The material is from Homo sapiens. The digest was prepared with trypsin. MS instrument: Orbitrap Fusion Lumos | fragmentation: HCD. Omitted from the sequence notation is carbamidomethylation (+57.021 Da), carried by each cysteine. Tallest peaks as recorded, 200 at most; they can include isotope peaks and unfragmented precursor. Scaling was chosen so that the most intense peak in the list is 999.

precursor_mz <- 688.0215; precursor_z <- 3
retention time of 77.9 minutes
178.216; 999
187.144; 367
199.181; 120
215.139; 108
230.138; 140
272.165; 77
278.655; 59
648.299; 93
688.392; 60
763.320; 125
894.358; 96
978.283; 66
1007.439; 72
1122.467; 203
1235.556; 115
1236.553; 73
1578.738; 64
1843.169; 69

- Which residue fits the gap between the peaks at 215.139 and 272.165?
  The gap is 57.026, which matches glycine (G), residue mass 57.021.

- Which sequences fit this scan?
  TIGVITK[GG]LDLMDEGTDAR (0.99)

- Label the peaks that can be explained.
  187.144 a2; 215.139 b2; 272.165 b3; 648.299 y6; 763.320 y7; 894.358 y8; 1007.439 y9; 1122.467 y10; 1235.556 y11; 1236.553 y11 isotope; 1578.738 y13

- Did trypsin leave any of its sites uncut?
  No, none.

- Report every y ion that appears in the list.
  y6, y7, y8, y9, y10, y11 and y13.

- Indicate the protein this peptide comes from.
  Dynamin-2 (DNM2, P50570), residues 200 to 217; the same sequence is also encoded elsewhere (other genes: 2).